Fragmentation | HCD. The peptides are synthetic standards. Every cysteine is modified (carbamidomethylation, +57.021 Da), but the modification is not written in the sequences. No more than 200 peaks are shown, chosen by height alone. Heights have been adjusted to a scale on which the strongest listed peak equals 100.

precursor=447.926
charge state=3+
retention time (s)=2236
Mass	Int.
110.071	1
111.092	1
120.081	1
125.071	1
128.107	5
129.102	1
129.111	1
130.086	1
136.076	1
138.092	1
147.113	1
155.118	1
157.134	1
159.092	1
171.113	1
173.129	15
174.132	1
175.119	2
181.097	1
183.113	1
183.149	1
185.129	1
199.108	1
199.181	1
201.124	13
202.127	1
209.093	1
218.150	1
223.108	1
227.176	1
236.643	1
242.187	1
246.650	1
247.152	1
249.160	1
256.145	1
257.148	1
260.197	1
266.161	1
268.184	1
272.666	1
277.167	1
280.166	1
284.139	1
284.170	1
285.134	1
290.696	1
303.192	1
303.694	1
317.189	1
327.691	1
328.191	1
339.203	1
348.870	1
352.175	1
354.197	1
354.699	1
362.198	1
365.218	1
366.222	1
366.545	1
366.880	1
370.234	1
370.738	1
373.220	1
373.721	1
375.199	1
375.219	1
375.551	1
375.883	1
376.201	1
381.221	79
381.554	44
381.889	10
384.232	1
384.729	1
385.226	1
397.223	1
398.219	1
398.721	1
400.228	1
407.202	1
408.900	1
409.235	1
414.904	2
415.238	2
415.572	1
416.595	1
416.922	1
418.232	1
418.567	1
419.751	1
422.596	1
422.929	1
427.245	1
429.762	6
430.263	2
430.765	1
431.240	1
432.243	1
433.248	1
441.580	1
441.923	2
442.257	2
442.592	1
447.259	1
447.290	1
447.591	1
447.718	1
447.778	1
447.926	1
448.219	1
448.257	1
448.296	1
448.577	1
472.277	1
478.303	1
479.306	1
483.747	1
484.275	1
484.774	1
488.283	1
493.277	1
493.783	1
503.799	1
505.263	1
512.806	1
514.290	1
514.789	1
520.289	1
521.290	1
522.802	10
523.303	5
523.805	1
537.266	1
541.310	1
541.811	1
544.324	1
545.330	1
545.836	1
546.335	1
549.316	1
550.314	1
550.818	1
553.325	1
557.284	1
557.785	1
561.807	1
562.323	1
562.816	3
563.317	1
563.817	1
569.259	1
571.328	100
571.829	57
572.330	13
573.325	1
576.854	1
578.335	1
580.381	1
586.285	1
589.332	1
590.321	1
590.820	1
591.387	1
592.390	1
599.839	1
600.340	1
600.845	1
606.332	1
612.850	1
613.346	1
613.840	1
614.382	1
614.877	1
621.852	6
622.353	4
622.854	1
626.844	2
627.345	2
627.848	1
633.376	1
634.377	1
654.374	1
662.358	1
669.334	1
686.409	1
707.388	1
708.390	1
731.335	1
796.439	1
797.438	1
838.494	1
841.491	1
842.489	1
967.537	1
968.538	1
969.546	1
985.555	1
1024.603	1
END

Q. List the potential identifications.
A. VTPWLRTIAER [very high]

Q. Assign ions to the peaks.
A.
ion	m/z
int. IA-CO	157.134
imm. W	159.092
int. TP-CO	171.113
a2+	173.129
a2+ 13C	174.132
y1+	175.119
int. TP-H2O	181.097
b2-H2O+	183.113
int. IA	185.129
int. TP	199.108
b2+	201.124
b2+ 13C	202.127
int. PW-CO	256.145
int. PW-CO 13C	257.148
b3-H2O+	280.166
int. PW	284.139
y8+++	348.870
y6++	373.220
y6++ 13C	373.721
y3+	375.199
y9+++	381.221
y9+++ 13C	381.554
y9+++ 13C2	381.889
int. PWL	397.223
y10+++	414.904
y10+++ 13C	415.238
y10+++ 13C2	415.572
y7++	429.762
y7++ 13C	430.263
y7++ 13C2	430.765
precursor-H2O+++	441.923
precursor-H2O+++ 13C	442.257
precursor-H2O+++ 13C2	442.592
precursor+++	447.926
precursor+++ 13C	448.257
y4+	488.283
y8-NH3++	514.290
y8-NH3++ 13C	514.789
y8++	522.802
y8++ 13C	523.303
y8++ 13C2	523.805
int. PWLR	553.325
y9-H2O++	562.323
y9-NH3++	562.816
y9-NH3++ 13C	563.317
y9-NH3++ 13C2	563.817
y9++	571.328
y9++ 13C	571.829
y9++ 13C2	572.330
y5+	589.332
y10-H2O++	612.850
y10-H2O++ 13C	613.346
y10++	621.852
y10++ 13C	622.353
y10++ 13C2	622.854
int. PWLRT	654.374
y7-NH3+	841.491
y7-NH3+ 13C	842.489
Probable second peptide in the scan: QKEEAYLLFAK, 3+, precursor 447.25. Ions: y1+ 147.113, y2+ 218.150, y3+ 365.218, y4+ 478.303, b5+ 586.285, y5+ 591.387